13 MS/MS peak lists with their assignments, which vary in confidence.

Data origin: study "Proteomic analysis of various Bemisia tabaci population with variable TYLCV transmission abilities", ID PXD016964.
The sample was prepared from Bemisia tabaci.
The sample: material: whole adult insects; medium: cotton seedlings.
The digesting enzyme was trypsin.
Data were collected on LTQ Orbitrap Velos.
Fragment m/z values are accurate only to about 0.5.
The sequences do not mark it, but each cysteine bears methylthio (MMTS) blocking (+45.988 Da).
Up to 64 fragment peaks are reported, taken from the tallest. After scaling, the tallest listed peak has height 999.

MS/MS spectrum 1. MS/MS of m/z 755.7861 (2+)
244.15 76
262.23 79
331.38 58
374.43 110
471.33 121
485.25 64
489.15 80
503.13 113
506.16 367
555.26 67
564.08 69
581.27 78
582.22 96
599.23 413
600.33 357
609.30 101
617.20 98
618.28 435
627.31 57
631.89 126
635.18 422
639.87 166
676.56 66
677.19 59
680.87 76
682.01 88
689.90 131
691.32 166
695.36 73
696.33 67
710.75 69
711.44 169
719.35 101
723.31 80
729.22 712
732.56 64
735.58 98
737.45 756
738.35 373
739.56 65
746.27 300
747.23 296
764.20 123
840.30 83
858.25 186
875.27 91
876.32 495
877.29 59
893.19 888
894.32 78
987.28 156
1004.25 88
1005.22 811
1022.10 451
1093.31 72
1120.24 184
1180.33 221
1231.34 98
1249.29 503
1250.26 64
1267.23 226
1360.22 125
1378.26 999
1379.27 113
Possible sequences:
1) ATASSAEEEEDEEN, very high
Protein: Uncharacterized protein (BEMITA_LOCUS6750, A0A9P0ACB9); Location: 76-89
Assignments: b3 at 244.15 | y2 at 262.23 | b6 at 489.15 | y4 at 506.16 | y5-18 at 617.20 | b7 at 618.28 | y5 at 635.18 | b8-18 at 729.22 | y6 at 764.20 | b9-18 at 858.25 | y7-18 at 875.27 | b9 at 876.32 | b9 13C at 877.29 | y7 at 893.19 | y7 13C at 894.32 | b10-18 at 987.28 | y8-18 at 1004.25 | b10 at 1005.22 | y8 at 1022.10 | y9 at 1093.31 | b11 at 1120.24 | y10 at 1180.33 | b12-18 at 1231.34 | b12 at 1249.29 | y11 at 1267.23 | b13 at 1378.26 | b13 13C at 1379.27

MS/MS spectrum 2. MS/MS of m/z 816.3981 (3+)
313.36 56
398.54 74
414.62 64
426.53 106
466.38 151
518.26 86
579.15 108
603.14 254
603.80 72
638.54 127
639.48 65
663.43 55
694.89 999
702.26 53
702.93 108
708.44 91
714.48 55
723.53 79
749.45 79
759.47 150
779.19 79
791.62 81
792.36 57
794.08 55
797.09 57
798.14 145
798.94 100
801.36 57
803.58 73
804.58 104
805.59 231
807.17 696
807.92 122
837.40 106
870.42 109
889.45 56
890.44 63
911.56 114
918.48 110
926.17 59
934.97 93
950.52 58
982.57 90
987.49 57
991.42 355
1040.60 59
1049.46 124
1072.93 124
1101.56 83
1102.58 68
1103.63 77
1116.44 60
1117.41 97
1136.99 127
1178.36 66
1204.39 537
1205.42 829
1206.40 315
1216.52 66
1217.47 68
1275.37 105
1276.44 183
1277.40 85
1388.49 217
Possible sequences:
1) HVAELLGYENDQQLEELYQR, high
Protein: Eukaryotic translation initiation factor 2 subunit 1 (BEMITA_LOCUS4462, A0A9P0G4F5); Location: 135-154
Assignments: y3 at 466.38 | y4 at 579.15 | y9(2+) at 603.80 | b6 at 663.43 | b7-18 at 702.26 | y5 at 708.44 | b13(2+) at 749.45 | y6 at 837.40 | b15(2+) at 870.42 | b16(2+) at 934.97 | y7 at 950.52 | b17-18(2+) at 982.57 | b17(2+) at 991.42 | b18(2+) at 1072.93 | b19(2+) at 1136.99

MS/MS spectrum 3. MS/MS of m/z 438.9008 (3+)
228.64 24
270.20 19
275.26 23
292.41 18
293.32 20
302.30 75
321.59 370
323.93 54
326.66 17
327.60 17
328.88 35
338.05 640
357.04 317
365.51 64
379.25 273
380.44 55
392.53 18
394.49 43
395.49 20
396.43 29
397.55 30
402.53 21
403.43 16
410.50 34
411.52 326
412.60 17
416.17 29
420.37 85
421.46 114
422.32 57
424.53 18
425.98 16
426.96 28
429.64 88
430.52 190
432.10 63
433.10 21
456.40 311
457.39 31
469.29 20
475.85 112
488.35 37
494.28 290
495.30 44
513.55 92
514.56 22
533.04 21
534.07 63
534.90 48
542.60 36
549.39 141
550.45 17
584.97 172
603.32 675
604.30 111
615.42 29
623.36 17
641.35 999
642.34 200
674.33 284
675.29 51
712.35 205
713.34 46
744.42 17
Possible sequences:
1) RVAEFAFEFAK, very high
Protein: Isocitrate dehydrogenase [NAD] subunit, mitochondrial (BEMITA_LOCUS4779, A0A9P0A730); Location: 170-180
Assignments: b4(2+) at 228.64 | b5(2+) at 302.30 | y5(2+) at 321.59 | b6(2+) at 338.05 | y6(2+) at 357.04 | b7(2+) at 411.52 | y7-18(2+) at 421.46 | y7(2+) at 430.52 | b4 at 456.40 | b4 13C at 457.39 | b8(2+) at 475.85 | y4 at 494.28 | y4 13C at 495.30 | b9(2+) at 549.39 | b10(2+) at 584.97 | b5 at 603.32 | b5 13C at 604.30 | y5 at 641.35 | y5 13C at 642.34 | b6 at 674.33 | b6 13C at 675.29 | y6 at 712.35 | y6 13C at 713.34

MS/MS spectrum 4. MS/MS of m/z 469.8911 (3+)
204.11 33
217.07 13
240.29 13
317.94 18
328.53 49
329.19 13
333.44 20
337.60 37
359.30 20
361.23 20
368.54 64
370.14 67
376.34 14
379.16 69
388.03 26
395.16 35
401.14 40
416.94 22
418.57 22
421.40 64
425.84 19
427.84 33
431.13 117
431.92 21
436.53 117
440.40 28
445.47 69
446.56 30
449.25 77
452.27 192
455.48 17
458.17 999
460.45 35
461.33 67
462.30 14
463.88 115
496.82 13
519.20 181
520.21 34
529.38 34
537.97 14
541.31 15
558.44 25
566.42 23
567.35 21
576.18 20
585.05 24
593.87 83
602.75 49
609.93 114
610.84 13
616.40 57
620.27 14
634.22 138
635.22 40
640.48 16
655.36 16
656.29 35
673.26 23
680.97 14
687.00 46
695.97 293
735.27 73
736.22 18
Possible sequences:
1) QKLSTDTDGEEGK, very high
Assignments: y2 at 204.11 | b3 at 370.14 | b8-18(2+) or b8-17(2+) at 436.53 | precursor-18(3+) at 463.88 | y5 at 519.20 | y5 13C at 520.21 | b11-18(2+) at 593.87 | b11(2+) at 602.75 | y6 at 634.22 | y6 13C at 635.22 | b6 at 673.26 | y7 at 735.27 | y7 13C at 736.22

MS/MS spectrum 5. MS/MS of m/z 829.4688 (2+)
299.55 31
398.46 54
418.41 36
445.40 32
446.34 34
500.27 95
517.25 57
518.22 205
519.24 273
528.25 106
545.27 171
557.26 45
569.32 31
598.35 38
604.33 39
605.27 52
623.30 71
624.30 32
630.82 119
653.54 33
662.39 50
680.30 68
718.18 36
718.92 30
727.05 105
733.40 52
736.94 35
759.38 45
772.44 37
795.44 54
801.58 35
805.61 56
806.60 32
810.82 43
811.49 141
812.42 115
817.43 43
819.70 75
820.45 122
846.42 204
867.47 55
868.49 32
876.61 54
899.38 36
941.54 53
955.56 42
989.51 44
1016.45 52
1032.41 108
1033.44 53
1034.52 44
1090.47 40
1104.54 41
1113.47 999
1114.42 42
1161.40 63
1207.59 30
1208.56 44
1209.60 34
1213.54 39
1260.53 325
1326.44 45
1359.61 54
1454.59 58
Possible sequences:
1) ANIVFPGLSSNIIQGK, very high
Protein: Small ribosomal subunit protein uS5m (BEMITA_LOCUS13932, A0A9P0F9Q2); Location: 86-101
Assignments: y10-18(2+) or y10-17(2+) at 500.27 | a5 at 517.25 | b5-17 at 528.25 | b5 at 545.27 | y11(2+) at 557.26 | y12(2+) at 630.82 | y13(2+) at 680.30 | y14(2+) at 736.94 | y7 at 759.38 | b8-17 at 795.44 | precursor-18(2+) at 820.45 | y8 at 846.42 | b9 at 899.38 | y9-18 at 941.54 | y10 at 1016.45 | y11 at 1113.47 | y11 13C at 1114.42 | b12 at 1213.54 | y12 at 1260.53 | y13 at 1359.61

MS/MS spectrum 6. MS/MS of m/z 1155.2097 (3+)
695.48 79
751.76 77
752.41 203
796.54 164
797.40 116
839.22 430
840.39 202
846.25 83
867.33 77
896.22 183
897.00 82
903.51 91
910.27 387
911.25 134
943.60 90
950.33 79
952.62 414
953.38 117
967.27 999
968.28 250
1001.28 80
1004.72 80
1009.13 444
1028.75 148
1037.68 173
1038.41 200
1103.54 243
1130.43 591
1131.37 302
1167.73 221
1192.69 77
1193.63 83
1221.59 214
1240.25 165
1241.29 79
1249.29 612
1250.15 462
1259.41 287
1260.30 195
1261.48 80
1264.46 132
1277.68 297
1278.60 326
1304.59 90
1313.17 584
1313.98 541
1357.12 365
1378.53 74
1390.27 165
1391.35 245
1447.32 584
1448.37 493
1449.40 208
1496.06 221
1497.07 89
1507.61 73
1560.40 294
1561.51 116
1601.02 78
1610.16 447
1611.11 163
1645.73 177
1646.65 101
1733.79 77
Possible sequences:
1) LLGCHIIGPGAGELINEAVLGMEYGASCEDIAR, very high
Protein: Dihydrolipoyl dehydrogenase (BEMITA_LOCUS11262, A0A7S5HGS6); Location: 447-479
Assignments: y7 at 839.22 | y7 13C at 840.39 | b17(2+) at 867.33 | y8 at 910.27 | y8 13C at 911.25 | b19-18(2+) at 943.60 | b19(2+) at 952.62 | y9 at 967.27 | y9 13C at 968.28 | b20(2+) at 1009.13 | b21(2+) at 1037.68 | b22(2+) at 1103.54 | y10 at 1130.43 | y10 13C at 1131.37 | b23(2+) at 1167.73 | y22(2+) at 1193.63 | b24-18(2+) at 1240.25 | b24(2+) at 1249.29 | y11 at 1259.41 | y11 13C at 1260.30 | b13 at 1264.46 | b25(2+) at 1277.68 | b26(2+) at 1313.17 | b27(2+) at 1357.12 | y27(2+) at 1391.35 | y13 at 1447.32 | y13 13C at 1448.37 | b29(2+) at 1496.06 | b31(2+) at 1610.16 | b32(2+) at 1645.73 | b17 at 1733.79

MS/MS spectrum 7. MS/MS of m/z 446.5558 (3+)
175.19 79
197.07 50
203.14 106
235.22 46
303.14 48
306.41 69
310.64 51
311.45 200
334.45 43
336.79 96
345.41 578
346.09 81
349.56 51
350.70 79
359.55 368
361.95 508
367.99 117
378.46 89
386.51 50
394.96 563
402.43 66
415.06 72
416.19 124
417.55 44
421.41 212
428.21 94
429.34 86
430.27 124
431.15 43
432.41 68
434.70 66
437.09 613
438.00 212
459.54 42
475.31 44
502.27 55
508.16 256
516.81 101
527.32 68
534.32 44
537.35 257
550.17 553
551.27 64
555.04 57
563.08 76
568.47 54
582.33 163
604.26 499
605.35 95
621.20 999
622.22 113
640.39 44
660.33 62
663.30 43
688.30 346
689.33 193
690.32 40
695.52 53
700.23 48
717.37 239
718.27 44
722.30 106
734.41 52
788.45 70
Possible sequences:
1) KFAQEIAEDMR, very high
Assignments: y1 at 175.19 | y5(2+) at 311.45 | b6(2+) at 359.55 | y6(2+) at 367.99 | b7(2+) at 394.96 | b4 at 475.31 | b9-17(2+) or b9-18(2+) at 508.16 | b9(2+) at 516.81 | y4 at 550.17 | y4 13C at 551.27 | b10(2+) at 582.33 | b5 at 604.26 | y5 at 621.20 | y5 13C at 622.22 | b6 at 717.37 | b6 13C at 718.27 | y6 at 734.41 | b7 at 788.45

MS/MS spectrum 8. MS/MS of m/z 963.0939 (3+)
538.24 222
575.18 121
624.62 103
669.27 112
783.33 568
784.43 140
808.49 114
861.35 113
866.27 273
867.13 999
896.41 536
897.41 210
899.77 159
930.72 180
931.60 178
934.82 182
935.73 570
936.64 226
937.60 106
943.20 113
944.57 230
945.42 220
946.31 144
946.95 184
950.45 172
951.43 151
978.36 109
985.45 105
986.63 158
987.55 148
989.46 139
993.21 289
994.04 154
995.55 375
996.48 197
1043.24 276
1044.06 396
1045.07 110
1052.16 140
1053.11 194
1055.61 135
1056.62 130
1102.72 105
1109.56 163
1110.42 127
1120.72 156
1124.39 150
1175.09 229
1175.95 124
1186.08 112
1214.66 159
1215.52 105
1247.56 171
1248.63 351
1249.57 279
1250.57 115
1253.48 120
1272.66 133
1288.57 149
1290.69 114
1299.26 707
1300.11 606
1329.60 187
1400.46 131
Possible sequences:
1) FYFGDKPLDMNASM(ox)EEVINMFTDR picked at isotope +1, moderate
2) FYFGDKPLDMNASM(ox)EEVIDMFTDR, very low
The evidence is split between these peptides.
Assignments for the first candidate: y4 at 538.24 | y5 at 669.27 | y6 at 783.33 | y6 13C at 784.43 | y7 at 896.41 | y7 13C at 897.41 | b8-18 at 950.45 | y8 at 995.55 | y8 13C at 996.48 | b19(2+) at 1109.56 | y9 at 1124.39 | b20(2+) at 1175.09 | b10 at 1214.66 | b10 13C at 1215.52 | b21(2+) at 1248.63 | y10 at 1253.48 | y22(2+) at 1288.57 | b22(2+) at 1299.26 | y11 at 1400.46

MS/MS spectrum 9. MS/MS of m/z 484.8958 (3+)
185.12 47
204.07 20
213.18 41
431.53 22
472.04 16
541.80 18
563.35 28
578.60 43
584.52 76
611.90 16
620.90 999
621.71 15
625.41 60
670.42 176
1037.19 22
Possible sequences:
1) IVDCDLSVDKDGK, high
Protein: RRM domain-containing protein (BEMITA_LOCUS9168, A0A9P0ADK5); Location: 224-236
Assignments: a2 at 185.12 | y2 at 204.07 | b2 at 213.18 | y8(2+) at 431.53 | y10(2+) at 563.35 | y11(2+) at 620.90 | b11(2+) at 625.41 | y12(2+) at 670.42

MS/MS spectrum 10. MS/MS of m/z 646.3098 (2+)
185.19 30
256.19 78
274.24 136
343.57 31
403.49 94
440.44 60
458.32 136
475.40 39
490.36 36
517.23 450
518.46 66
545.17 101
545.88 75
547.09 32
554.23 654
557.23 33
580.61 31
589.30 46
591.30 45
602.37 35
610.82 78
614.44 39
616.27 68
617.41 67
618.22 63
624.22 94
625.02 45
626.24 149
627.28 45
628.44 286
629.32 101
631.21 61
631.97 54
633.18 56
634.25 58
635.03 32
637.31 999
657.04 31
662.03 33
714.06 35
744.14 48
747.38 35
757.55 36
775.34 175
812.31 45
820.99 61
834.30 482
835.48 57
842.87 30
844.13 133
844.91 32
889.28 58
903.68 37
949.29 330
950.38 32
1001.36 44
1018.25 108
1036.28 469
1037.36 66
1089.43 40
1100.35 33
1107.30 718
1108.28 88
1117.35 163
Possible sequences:
1) AIASDWMNEVR, very high
Protein: MICOS complex subunit MIC60 (BEMITA_LOCUS7038, A0A9P0ABB7); Location: 678-688
Assignments: b2 at 185.19 | y2 at 274.24 | b5 at 458.32 | y4 at 517.23 | y9-18(2+) at 545.17 | y9(2+) at 554.23 | y10(2+) at 610.82 | a6 at 616.27 | b6-18 at 626.24 | b6-18 13C at 627.28 | y5-17 at 631.21 | precursor-18(2+) at 637.31 | b7 at 775.34 | y6 at 834.30 | y6 13C at 835.48 | b8 at 889.28 | y7 at 949.29 | y7 13C at 950.38 | b9-17 at 1001.36 | b9 at 1018.25 | y8 at 1036.28 | y8 13C at 1037.36 | b10-17 at 1100.35 | y9 at 1107.30 | y9 13C at 1108.28 | b10 at 1117.35

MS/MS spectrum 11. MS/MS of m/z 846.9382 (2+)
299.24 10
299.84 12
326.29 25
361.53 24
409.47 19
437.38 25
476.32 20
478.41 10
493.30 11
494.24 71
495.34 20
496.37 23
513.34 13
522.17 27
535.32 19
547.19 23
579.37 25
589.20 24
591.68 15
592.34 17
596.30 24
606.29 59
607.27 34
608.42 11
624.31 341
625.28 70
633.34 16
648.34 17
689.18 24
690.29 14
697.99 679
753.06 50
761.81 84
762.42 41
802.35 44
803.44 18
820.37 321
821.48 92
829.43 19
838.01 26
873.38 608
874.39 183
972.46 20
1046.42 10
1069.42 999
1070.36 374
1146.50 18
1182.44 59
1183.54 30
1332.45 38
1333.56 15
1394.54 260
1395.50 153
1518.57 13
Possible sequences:
1) GLQPDIPVPQTWGER, very high
Protein: Flightin (BEMITA_LOCUS2896, A0A9P0A3G7); Location: 98-112
Assignments: y7(2+) at 437.38 | b5-17 at 494.24 | b5-17 13C at 495.34 | y4 at 547.19 | a6 at 596.30 | b6-18 at 606.29 | b6 at 624.31 | b6 13C at 625.28 | y12(2+) at 697.99 | y13(2+) at 761.81 | b8-18 at 802.35 | b8 at 820.37 | b8 13C at 821.48 | precursor-18(2+) at 838.01 | y7 at 873.38 | y7 13C at 874.39 | y8 at 972.46 | y9 at 1069.42 | y9 13C at 1070.36 | b11 at 1146.50 | y10 at 1182.44 | y10 13C at 1183.54 | b12 at 1332.45 | b12 13C at 1333.56 | y12 at 1394.54 | y12 13C at 1395.50

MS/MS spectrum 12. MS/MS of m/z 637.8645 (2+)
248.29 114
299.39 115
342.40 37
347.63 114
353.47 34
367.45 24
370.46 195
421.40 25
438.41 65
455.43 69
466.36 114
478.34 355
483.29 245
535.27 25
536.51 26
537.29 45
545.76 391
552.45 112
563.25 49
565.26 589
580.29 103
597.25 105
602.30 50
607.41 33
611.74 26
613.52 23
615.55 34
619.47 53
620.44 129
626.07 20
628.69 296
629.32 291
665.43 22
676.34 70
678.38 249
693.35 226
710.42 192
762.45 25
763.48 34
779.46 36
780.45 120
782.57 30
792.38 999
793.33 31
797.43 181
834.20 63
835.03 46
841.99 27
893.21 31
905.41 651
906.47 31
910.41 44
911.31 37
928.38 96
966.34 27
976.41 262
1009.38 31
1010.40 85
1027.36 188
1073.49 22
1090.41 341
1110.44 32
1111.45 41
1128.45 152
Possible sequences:
1) ALNALNLSMVTK, high
Protein: 3-hydroxyisobutyryl-CoA hydrolase, mitochondrial (BEMITA_LOCUS4375, A0A9P0F1M6); Location: 91-102
Assignments: y2 at 248.29 | b3 at 299.39 | b5-17 at 466.36 | y4 at 478.34 | b5 at 483.29 | y10(2+) at 545.76 | y5 at 565.26 | b6-17 at 580.29 | b6 at 597.25 | y11(2+) at 602.30 | precursor-18(2+) at 628.69 | y6 at 678.38 | b7-17 at 693.35 | b7 at 710.42 | b8-18 at 779.46 | b8-17 at 780.45 | y7 at 792.38 | y7 13C at 793.33 | b8 at 797.43 | y8 at 905.41 | y8 13C at 906.47 | b9-18 at 910.41 | b9 at 928.38 | y9 at 976.41 | b10-17 at 1010.40 | b10 at 1027.36 | y10-17 at 1073.49 | y10 at 1090.41 | b11-18 at 1110.44 | b11-17 at 1111.45 | b11 at 1128.45

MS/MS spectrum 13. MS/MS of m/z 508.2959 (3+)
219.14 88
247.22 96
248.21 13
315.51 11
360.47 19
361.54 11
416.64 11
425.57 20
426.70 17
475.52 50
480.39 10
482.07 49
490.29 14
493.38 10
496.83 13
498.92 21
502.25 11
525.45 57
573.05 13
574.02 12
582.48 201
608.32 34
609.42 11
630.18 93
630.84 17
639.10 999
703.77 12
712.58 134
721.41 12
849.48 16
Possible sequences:
1) VFLNSIQLPHVQK, very high
Protein: Enoyl-CoA delta isomerase 1, mitochondrial (BEMITA_LOCUS7082, A0A9P0AA67); Location: 256-268
Assignments: a2 at 219.14 | b2 at 247.22 | y12(3+) at 475.52 | y8(2+) at 482.07 | y9(2+) at 525.45 | y10(2+) at 582.48 | y5 at 608.32 | y5 13C at 609.42 | y11-18(2+) or y11-17(2+) at 630.18 | y11(2+) at 639.10 | y12(2+) at 712.58 | y6 at 721.41 | y7 at 849.48